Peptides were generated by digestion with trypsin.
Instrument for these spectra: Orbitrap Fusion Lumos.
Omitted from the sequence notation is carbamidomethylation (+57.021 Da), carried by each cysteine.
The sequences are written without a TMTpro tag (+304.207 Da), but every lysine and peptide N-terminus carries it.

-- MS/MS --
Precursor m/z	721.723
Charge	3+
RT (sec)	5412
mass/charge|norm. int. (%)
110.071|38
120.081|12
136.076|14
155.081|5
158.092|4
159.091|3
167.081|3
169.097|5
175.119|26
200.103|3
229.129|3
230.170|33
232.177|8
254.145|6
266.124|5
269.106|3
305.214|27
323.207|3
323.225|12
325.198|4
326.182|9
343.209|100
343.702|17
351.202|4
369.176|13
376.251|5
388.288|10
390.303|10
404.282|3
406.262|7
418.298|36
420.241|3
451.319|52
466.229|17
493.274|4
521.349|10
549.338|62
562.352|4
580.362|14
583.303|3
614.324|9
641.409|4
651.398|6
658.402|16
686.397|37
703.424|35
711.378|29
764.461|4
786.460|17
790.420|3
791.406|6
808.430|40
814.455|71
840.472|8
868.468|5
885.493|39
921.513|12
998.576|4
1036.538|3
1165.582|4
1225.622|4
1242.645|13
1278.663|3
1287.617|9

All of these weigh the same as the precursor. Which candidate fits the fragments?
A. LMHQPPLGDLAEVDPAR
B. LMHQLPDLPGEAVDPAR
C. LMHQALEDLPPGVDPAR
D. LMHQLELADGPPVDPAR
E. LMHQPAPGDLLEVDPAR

Option C: LMHQALEDLPPGVDPAR. How many b and y ions does each candidate match? 7 for A, 7 for B, 17 for C, 8 for D and 7 for E.

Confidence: 0.99
Marked peaks: 110.071 -> H immonium | 155.081 -> int(PG) | 158.092 -> y1-NH3 | 169.097 -> int(PA) | 175.119 -> y1 | 200.103 -> int(QA) | 229.129 -> y2-NH3 | 266.124 -> int(HQ) | 269.106 -> int(MH) | 305.214 -> tag ion | 325.198 -> y3-H2O | 326.182 -> y3-NH3 | 343.209 -> y3 | 343.702 -> b3++ | 351.202 -> int(PPGV) | 369.176 -> int(PGVD) | 390.303 -> a1 | 418.298 -> b1 | 466.229 -> int(PPGVD) | 549.338 -> b2 | 614.324 -> y6 | 658.402 -> a3 | 686.397 -> b3 | 711.378 -> y7 | 786.460 -> a4 | 790.420 -> y8-H2O | 791.406 -> y8-NH3 | 808.430 -> y8 | 814.455 -> b4 | 868.468 -> b5-NH3 | 885.493 -> b5 | 921.513 -> y9 | 998.576 -> b6 | 1036.538 -> y10 | 1165.582 -> y11 | 1225.622 -> b8-NH3 | 1242.645 -> b8 | 1278.663 -> y12